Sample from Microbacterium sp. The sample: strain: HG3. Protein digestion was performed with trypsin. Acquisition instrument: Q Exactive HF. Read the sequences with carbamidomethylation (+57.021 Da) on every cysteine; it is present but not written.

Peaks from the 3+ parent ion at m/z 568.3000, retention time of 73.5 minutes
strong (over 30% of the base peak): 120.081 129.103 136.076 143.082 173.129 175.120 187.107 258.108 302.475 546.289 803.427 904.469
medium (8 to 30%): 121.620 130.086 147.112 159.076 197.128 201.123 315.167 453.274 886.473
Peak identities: 147.112 = y1, 546.289 = y5, 803.427 = y8, 904.469 = y9, 143.082 = b2, 258.108 = b3, 129.103 = y1-H2O, 130.086 = y1-NH3, 187.107 = y2-NH3, 315.167 = y3-NH3, 886.473 = y9-H2O, 159.076 = TG internal, 173.129 = TV-CO internal, 201.123 = TV internal
Best match: AADVLETVTGTVDVQGK
Conf.: 0.90
Chemical formula: C72H123N19O28
Error: -0.2 ppm
Explained intensity: 68%
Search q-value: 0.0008
Observed mass: 1701.878 Da
Order not fixed by the main ion series: V4-V8, G10-V12, D13-G16